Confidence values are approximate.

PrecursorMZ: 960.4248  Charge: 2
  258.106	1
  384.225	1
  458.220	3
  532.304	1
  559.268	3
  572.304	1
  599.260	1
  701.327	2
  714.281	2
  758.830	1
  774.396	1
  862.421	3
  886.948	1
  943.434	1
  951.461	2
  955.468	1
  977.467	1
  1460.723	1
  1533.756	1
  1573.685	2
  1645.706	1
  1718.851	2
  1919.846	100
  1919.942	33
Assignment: TSASGDEMVSLKDYC[+57.0215]TR (fairly high, 90%)
Mods: carbamidomethylation on C15; Formula: C77H126N22O31S2; Intensity explained: 65%; Cleavages seen: 6 of 16; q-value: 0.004; Species: Homo sapiens; Termini: one end was not made by the enzyme; Order not shown by the fragments: T1-S4, E7-S10, L11-K12, Y14-R17
Marked peaks: 599.260 is y4 | 701.327 is y11++ | 714.281 is y5 | 758.830 is y12++ | 955.468 is y7 | 1573.685 is y13 | 1919.846 is precursor

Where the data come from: Origin (species): Homo sapiens. Sample conditions: strain: Caco-2; material: cells. Protein digestion was performed with trypsin. Note that the instrument was Q Exactive. Processing: isotope clusters collapsed and converted to charge 1; other peaks left as measured.